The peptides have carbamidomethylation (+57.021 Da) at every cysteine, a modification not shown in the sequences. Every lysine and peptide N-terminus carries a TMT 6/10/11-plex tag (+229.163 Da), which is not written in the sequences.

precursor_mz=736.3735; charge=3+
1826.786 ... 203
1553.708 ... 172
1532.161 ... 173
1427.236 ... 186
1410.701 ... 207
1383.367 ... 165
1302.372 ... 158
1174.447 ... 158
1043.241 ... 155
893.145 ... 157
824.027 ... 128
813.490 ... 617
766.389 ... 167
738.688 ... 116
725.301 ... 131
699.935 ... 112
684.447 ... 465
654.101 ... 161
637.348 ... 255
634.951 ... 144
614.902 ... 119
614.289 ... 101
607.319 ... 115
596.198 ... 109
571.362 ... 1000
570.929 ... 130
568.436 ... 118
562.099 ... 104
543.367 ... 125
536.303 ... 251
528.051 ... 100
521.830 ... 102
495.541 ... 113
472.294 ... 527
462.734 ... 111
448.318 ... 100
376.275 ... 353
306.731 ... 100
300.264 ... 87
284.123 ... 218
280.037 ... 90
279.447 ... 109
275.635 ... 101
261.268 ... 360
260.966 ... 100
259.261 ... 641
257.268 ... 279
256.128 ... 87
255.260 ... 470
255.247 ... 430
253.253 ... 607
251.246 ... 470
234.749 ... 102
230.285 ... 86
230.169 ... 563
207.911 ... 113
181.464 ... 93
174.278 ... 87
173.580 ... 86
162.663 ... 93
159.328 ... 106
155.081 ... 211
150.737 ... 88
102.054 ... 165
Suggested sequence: LEVIETPGEEDETCK
Probability correct: 0.99
Also possible: n/a
Chemical formula: C88[13C]8H157N19[15N]2O35S
Precursor mass error: -4.3 ppm
Bonds covered: 8 of 14
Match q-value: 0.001
Marked peaks: 376.28 [y1], 536.30 [y2], 637.35 [y3], 766.39 [y4], 472.29 [b2], 571.36 [b3], 684.45 [b4], 813.49 [b5], 543.37 [a3], 256.13 [internal-TPG], 284.12 [internal-PGE], 102.05 [E immonium], 230.17 [intact tag]

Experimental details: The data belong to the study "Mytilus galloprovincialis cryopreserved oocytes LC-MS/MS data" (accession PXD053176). organism=Mytilus galloprovincialis. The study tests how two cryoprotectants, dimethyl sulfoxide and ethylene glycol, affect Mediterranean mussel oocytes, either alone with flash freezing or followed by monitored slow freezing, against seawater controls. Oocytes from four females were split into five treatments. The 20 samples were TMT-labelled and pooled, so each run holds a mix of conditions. Proteins were subjected to digestion with trypsin. The measurements were made on LTQ Orbitrap Elite.